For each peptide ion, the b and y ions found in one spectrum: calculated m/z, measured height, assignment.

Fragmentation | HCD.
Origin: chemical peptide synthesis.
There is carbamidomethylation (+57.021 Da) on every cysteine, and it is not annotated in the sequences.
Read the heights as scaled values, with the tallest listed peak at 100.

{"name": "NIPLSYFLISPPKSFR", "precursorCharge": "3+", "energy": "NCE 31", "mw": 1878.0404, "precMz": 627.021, "msms": [[175.119, 33, "y(1)"], [228.134, 33, "b(2)"], [317.687, 2, "y(5)^2"], [322.187, 2, "y(2)"], [325.187, 1, "b(3)"], [366.214, 21, "y(6)^2"], [409.219, 5, "y(3)"], [409.730, 10, "y(7)^2"], [466.272, 3, "y(8)^2"], [522.814, 7, "y(9)^2"], [537.314, 4, "y(4)"], [596.348, 14, "y(10)^2"], [634.367, 15, "y(5)"], [677.880, 10, "y(11)^2"], [721.396, 83, "y(12)^2"], [731.420, 82, "y(6)"], [777.938, 20, "y(13)^2"], [818.452, 100, "y(7)"], [826.464, 82, "y(14)^2"], [931.536, 49, "y(8)"], [1044.620, 30, "y(9)"], [1191.688, 18, "y(10)"], [1354.752, 5, "y(11)"], [1441.784, 10, "y(12)"]]}

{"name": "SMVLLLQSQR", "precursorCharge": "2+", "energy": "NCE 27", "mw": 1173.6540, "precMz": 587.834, "msms": [[175.119, 7, "y(1)"], [219.080, 75, "b(2)"], [303.178, 7, "y(2)"], [316.180, 1, "y(5)^2"], [318.148, 74, "b(3)"], [372.722, 4, "y(6)^2"], [390.210, 28, "y(3)"], [429.264, 5, "y(7)^2"], [431.232, 36, "b(4)"], [478.798, 8, "y(8)^2"], [518.268, 56, "y(4)"], [544.316, 21, "b(5)"], [631.352, 100, "y(5)"], [657.400, 5, "b(6)"], [744.436, 91, "y(6)"], [785.459, 2, "b(7)"], [857.520, 83, "y(7)"], [956.589, 36, "y(8)"]]}

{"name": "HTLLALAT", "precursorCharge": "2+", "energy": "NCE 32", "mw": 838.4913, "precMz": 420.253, "msms": [[120.066, 71, "y(1)"], [191.103, 16, "y(2)"], [239.114, 41, "b(2)"], [352.198, 19, "b(3)"], [465.282, 28, "b(4)"], [536.319, 100, "b(5)"], [649.403, 32, "b(6)"], [720.440, 7, "b(7)"]]}